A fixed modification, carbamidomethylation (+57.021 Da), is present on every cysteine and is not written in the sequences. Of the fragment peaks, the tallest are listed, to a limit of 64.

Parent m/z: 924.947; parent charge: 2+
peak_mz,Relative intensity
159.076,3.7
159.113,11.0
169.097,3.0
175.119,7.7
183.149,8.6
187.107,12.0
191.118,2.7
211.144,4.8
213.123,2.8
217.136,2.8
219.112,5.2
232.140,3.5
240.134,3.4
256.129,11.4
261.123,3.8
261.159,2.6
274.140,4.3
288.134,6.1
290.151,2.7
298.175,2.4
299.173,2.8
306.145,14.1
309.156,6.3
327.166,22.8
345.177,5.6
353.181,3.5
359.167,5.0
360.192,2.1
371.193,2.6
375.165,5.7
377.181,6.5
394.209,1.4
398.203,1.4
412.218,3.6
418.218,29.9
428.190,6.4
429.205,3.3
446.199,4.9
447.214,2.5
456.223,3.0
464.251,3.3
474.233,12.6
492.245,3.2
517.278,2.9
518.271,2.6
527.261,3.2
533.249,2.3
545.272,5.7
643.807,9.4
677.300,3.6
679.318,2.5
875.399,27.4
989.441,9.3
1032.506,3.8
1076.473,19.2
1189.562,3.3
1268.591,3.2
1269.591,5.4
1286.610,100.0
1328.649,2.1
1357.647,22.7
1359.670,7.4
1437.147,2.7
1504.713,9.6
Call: SVSAFAPISNPTGSDWGR
Match confidence: 0.99
Modified residues: none
Formula: C81H121N23O27
Monoisotopic mass: 1847.8802 Da
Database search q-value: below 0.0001
From protein: S-formylglutathione hydrolase (SPO3829, Q5LLU2)
Protein positions: 166-183
Protein's organism: Ruegeria pomeroyi
Precursor neutral mass: 1847.879 Da
Order taken from the database: S1-V2, P11-T12, G13-S14
Ion assignments: int. SA (159.076), a(2) (159.113), b(2)-H2O (169.097), y(1) (175.119), int. PI-CO (183.149), b(2) (187.107), int. AF-CO (191.118), int. PI (211.144), int. AF (219.112), y(2) (232.140), b(3)-H2O (256.129), b(3) (274.140), int. SAF-H2O (288.134), int. AFA (290.151), int. PIS (298.175), int. SAF (306.145), b(4)-H2O (327.166), b(4) (345.177), int. SAFA (377.181), int. PISN (412.218), y(3) (418.218), a(5) (464.251), b(5)-H2O (474.233), b(5) (492.245), y(4) (533.249), b(6)-H2O (545.272), y(12) 2+ (643.807), y(6) (677.300), y(8) (875.399), y(9) (989.441), y(10) (1076.473), y(11) (1189.562), y(12)-H2O (1268.591), y(12)-NH3 (1269.591), y(12) (1286.610), y(13) (1357.647), y(14) (1504.713)

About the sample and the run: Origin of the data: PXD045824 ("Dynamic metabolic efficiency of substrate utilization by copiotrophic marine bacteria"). The study covers Alteromonas macleodii and Ruegeria pomeroyi DSS-3. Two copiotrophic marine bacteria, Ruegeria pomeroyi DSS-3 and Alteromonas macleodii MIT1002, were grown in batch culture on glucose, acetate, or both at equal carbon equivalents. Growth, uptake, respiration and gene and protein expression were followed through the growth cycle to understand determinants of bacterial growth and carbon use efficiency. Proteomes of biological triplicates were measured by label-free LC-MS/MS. Conditions of this sample: strain: DSS-3; material: cells; medium: acetate. The protease used was trypsin. Measured on Orbitrap Fusion.